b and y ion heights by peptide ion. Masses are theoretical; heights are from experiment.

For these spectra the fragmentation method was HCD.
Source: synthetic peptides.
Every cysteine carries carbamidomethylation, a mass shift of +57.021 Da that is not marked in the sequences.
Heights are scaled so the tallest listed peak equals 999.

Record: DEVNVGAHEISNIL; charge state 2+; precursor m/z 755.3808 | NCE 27
<pre>
132.1019|121 y1
245.0768|999 b2
245.1860|437 y2
344.1452|333 b3
359.2289|27 y3
446.2609|47 y4
458.1881|391 b4
476.2120|83 b9^2
532.7540|139 b10^2
557.2566|350 b5
576.2700|101 b11^2
633.2914|233 b12^2
685.3151|34 b7
689.8335|546 b13^2
825.4465|60 y7
896.4836|41 y8
951.4166|285 b9
953.5051|277 y9
1052.5735|86 y10
1064.5007|530 b10
1151.5327|187 b11
1166.6165|158 y11
1265.5757|806 b12
1378.6598|59 b13
</pre>

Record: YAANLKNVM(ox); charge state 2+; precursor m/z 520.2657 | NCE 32
<pre>
166.0532|550 y1
235.1077|999 b2
265.1216|149 y2
306.1448|128 b3
379.1646|101 y3
403.2155|13 y7^2
420.1878|56 b4
438.7340|13 y8^2
507.2596|490 y4
533.2719|38 b5
620.3436|316 y5
661.3668|18 b6
734.3865|338 y6
775.4097|81 b7
805.4236|667 y7
874.4781|71 b8
876.4608|238 y8
</pre>

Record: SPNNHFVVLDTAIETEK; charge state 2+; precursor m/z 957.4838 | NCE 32
<pre>
147.1128|246 y1
185.0921|123 b2
276.1554|164 y2
377.2031|902 y3
413.1779|179 b4
506.2457|805 y4
550.2368|743 b5
612.8040|218 b11^2
619.3297|142 y5
648.3226|205 b12^2
697.3052|754 b6
791.4146|478 y7
796.3737|274 b7
808.4199|213 y14^2
865.4414|197 y15^2
895.4421|683 b8
906.4415|221 y8
913.9678|158 y16^2
1019.5255|658 y9
1118.5940|999 y10
1217.6624|520 y11
1295.6378|218 b12
1364.7307|681 y12
</pre>

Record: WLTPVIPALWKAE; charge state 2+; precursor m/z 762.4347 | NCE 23
<pre>
148.0604|13 y1
219.0975|41 y2
300.1707|896 b2
347.1925|175 y3
401.2183|999 b3
407.7265|26 y7^2
464.2686|19 y8^2
498.2711|5 b4
533.2719|110 y4
562.3292|372 y10^2
597.3395|78 b5
612.8530|590 y11^2
646.3559|40 y5
669.3950|1 y12^2
688.9081|18 b12^2
710.4236|188 b6
717.3930|19 y6
807.4763|4 b7
814.4457|824 y7
878.5134|34 b8
927.5298|111 y8
991.5975|27 b9
1026.5983|37 y9
1123.6510|969 y10
1177.6769|32 b10
1224.6987|423 y11
1305.7719|6 b11
1337.7827|30 y12
1376.8090|3 b12
</pre>

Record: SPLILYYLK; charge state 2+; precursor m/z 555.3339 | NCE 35
<pre>
147.1128|499 y1
185.0921|982 b2
260.1969|468 y2
298.1761|987 b3
411.2602|222 b4
423.2602|542 y3
511.8179|483 y8^2
524.3442|74 b5
586.3235|554 y4
687.4076|60 b6
699.4076|924 y5
812.4916|999 y6
850.4709|21 b7
925.5757|622 y7
1022.6285|41 y8
</pre>

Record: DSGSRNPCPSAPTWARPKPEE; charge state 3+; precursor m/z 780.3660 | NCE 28
<pre>
148.0604|853 y1
203.0663|605 b2
374.1558|418 y3
437.6772|219 b8^2
503.2209|144 b5
506.7642|87 y8^2
529.7196|195 b10^2
565.2382|100 b11^2
605.8144|999 y10^2
617.2638|261 b6
641.3329|207 y11^2
733.3754|233 y13^2
861.9171|114 y15^2
870.8972|212 b16^2
874.3472|441 b8
983.4711|569 b18^2
1012.5211|167 y8
1113.5687|129 y9
1129.4691|423 b11
1210.6215|501 y10
</pre>

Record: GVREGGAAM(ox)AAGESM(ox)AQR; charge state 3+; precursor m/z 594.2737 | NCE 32
<pre>
175.1190|99 y1
303.1775|49 y2
304.6447|38 y5^2
313.1983|31 b3
314.1641|5 b7^2
349.6826|168 b8^2
374.2146|90 y3
397.6767|26 y7^2
423.2003|618 b9^2
433.1953|42 y8^2
442.2408|7 b4
458.7189|275 b10^2
468.7138|11 y9^2
494.2375|44 b11^2
499.2623|7 b5
521.2501|65 y4
522.7482|10 b12^2
556.2838|32 b6
608.2820|319 y5
627.3209|171 b7
698.3580|686 b8
737.3246|151 y6
794.3461|999 y7
845.3934|217 b9
865.3832|327 y8
916.4305|149 b10
936.4203|253 y9
987.4677|55 b11
1044.4891|19 b12
1083.4558|9 y10
</pre>

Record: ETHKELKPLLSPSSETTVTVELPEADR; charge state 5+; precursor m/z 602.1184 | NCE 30
<pre>
175.1190|126 y1
290.1459|11 y2
294.1428|554 y5^2
350.6848|32 y6^2
361.1830|134 y3
368.1565|27 b3
458.5977|8 b12^3
490.2256|177 y4
496.2514|45 b4
515.2642|9 y9^2
587.2784|999 y5
593.3159|36 b16^3
595.3506|40 b10^2
615.3223|117 y11^2
625.2940|32 b5
638.8666|105 b11^2
693.7038|46 b19^3
700.3624|167 y6
730.9090|47 b13^2
738.3781|53 b6
774.4250|64 b14^2
829.4050|173 y7
838.9464|94 b15^2
866.4730|43 b7
880.4761|79 y24^3
889.4702|75 b16^2
928.4734|55 y8
939.9940|48 b17^2
989.5282|32 b18^2
1022.5259|76 y19^2
1029.5211|73 y9
1040.0520|15 b19^2
1276.7260|16 b11
</pre>

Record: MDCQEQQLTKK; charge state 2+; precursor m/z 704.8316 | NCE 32
<pre>
147.1128|331 y1
247.0747|327 b2
275.2078|396 y2
376.2554|494 y3
407.1053|355 b3
489.3395|334 y4
501.7826|46 y8^2
535.1639|128 b4
581.7979|999 y9^2
617.3981|213 y5
639.3113|574 y10^2
664.2065|153 b5
745.4567|364 y6
792.2651|84 b6
874.4993|663 y7
920.3237|103 b7
1002.5579|341 y8
1033.4077|58 b8
1134.4554|34 b9
1162.5885|247 y9
1277.6155|183 y10
</pre>

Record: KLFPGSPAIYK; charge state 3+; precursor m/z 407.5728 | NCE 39
<pre>
147.1128|900 y1
242.1863|85 b2
296.1787|195 y5^2
310.1761|999 y2
389.2547|666 b3
423.2602|213 y3
494.2973|345 y4
543.3289|249 b5
591.3501|243 y5
630.3610|104 b6
</pre>

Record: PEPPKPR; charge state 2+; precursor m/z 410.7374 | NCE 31
<pre>
175.1190|70 y1
227.1026|209 b2
249.1634|83 y4^2
272.1717|24 y2
297.6897|999 y5^2
400.2667|22 y3
497.3195|157 y4
594.3722|516 y5
723.4148|26 y6
</pre>

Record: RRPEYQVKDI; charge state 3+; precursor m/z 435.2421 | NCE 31
<pre>
132.1019|154 y1
157.1084|20 b2^2
247.1288|225 y2
270.1561|99 b4^2
313.2095|33 b2
351.6877|84 b5^2
375.2238|53 y3
415.7170|999 b6^2
447.7320|9 y7^2
465.2512|404 b7^2
529.2987|944 b8^2
539.3049|48 b4
586.8122|447 b9^2
702.3682|33 b5
830.4268|68 b6
929.4952|27 b7
</pre>